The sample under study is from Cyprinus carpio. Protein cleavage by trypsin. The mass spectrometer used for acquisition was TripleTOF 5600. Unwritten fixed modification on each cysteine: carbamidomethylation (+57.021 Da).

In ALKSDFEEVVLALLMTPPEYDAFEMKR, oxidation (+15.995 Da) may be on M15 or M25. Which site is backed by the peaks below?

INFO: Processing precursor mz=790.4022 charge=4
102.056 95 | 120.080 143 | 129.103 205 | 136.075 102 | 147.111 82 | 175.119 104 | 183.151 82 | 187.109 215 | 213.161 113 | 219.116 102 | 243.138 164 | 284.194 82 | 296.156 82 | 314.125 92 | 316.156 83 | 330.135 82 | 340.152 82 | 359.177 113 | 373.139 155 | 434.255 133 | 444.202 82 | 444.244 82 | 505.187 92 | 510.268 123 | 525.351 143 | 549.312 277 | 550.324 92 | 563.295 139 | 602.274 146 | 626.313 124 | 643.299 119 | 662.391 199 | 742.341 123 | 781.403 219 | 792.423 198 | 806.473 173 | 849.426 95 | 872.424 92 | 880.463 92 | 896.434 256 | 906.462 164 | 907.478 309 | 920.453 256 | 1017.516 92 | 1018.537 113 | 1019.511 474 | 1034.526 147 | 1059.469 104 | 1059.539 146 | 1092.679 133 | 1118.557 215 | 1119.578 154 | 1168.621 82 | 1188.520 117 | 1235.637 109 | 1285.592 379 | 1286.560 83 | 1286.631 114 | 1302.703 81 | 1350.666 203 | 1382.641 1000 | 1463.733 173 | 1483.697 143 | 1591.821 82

Assigned site M15: ALKSDFEEVVLALLM[Oxidation]TPPEYDAFEMKR. For y7+ at 896.434, y10+ at 1285.592 and y11+ at 1382.641, M15 gives a match and placement on M25 gives none.

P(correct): 0.99
Fragment matches: 1382.641 = y11+; 1019.511 = b9+; 1285.592 = y10+; 920.453 = b8+; 896.434 = y7+; 781.403 = y6+; 1118.557 = b10+; 120.080 = Imm-F; 1483.697 = y12+; 563.295 = y4+; 434.255 = y3+; 742.341 = y12++; 643.299 = y10++; 1188.520 = y9+; 213.161 = int VL; 175.119 = y1+; 136.075 = Imm-Y; 102.056 = Imm-E; 872.424 = y14++; 880.463 = b16-NH3++; 444.244 = int LKSD; 1302.703 = b12+